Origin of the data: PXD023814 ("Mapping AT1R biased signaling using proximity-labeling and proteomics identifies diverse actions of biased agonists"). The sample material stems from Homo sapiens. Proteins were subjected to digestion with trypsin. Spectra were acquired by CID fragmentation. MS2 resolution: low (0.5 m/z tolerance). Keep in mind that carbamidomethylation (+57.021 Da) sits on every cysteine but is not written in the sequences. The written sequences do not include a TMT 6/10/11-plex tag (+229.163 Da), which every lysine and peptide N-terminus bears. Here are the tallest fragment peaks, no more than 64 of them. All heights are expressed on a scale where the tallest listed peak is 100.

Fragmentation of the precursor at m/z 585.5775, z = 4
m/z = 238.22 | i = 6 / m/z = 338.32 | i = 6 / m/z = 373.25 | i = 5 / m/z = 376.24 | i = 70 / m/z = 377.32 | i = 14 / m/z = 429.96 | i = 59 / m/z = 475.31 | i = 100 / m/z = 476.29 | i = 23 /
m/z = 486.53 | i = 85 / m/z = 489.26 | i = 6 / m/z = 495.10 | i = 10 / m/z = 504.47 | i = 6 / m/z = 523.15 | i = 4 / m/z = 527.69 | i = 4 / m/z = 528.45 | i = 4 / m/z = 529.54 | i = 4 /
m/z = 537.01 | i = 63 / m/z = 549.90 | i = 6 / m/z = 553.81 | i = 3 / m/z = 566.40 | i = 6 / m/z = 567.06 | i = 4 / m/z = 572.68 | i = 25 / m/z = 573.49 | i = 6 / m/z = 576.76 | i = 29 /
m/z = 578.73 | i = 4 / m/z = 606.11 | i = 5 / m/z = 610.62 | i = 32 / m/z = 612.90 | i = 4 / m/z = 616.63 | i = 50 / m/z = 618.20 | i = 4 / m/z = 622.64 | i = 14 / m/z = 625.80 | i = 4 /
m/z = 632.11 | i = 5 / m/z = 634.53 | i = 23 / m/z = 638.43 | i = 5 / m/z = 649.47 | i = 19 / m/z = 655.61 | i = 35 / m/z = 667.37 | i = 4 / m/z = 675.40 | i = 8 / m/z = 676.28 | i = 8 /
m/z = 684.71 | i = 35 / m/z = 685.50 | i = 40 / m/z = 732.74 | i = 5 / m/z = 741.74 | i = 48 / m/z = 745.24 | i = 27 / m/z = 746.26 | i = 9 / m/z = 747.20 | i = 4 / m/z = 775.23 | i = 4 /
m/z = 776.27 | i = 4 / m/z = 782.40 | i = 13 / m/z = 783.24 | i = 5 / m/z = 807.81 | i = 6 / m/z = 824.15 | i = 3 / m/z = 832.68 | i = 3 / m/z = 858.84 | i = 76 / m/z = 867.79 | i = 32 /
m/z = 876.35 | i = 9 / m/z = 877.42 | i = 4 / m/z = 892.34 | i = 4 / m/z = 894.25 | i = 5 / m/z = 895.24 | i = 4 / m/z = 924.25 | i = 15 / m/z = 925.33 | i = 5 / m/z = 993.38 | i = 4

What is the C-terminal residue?
The residue is lysine (K).

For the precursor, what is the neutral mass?
Evaluating 4 × (m/z − 1.00728) gives 2338.281 Da.

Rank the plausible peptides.
EASDIILTDDNFTSIVK
Estimated probability: 90%

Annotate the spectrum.
y1 at 376.24, y1 isotope at 377.32, b6^2+ or b2 at 429.96, y2 at 475.31, y2 isotope at 476.29, a3 at 489.26, b8^2+ at 537.01, y8^2+ at 576.76, y9^2+ at 634.53, y4 at 675.40, y10^2+ at 684.71, y11^2+ at 741.74, b5 at 745.24, b5 isotope at 746.26, b12^2+ at 782.40, b14^2+ at 876.35, b15-H2O^2+ at 924.25

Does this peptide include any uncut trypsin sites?
No.

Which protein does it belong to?
Plasma membrane calcium-transporting ATPase 3 (ATP2B3, Q16720), residues 821 to 837 (not unique: other genes encoding it, 2).

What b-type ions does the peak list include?
b5, b8, b12 and b14.

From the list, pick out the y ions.
y1, y2, y4, y8, y9, y10 and y11.